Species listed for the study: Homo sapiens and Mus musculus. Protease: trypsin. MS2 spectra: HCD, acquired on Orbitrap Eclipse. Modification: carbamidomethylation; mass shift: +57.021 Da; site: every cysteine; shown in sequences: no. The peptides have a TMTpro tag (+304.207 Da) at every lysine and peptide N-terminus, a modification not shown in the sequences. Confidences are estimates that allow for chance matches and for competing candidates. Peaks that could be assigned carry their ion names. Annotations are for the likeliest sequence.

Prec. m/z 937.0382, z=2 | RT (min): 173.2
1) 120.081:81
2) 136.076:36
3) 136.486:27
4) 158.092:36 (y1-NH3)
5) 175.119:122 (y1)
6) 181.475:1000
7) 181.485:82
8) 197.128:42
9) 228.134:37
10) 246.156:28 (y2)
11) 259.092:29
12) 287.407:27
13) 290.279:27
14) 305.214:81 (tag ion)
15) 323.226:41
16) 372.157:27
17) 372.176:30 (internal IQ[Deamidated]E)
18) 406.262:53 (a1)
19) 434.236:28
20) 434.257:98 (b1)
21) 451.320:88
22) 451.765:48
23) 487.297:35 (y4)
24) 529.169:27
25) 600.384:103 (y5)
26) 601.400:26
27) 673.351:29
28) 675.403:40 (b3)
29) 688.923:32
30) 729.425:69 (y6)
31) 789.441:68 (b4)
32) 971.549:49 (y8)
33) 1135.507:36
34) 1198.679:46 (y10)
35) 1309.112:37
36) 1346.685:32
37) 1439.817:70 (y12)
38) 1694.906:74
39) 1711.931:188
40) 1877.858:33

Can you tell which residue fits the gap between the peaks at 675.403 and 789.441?
Delta = 114.038; match: asparagine (N) (residue mass 114.043).

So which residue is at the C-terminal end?
R = arginine.

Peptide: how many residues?
13 residues.

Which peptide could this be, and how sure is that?
ELQNLIQ[Deamidated]ELLQAR
P(correct): 98%

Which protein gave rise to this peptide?
Calbindin (Calb1, P12658, Mus musculus), residues 35 to 47.

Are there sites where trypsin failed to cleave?
Missed sites: 0.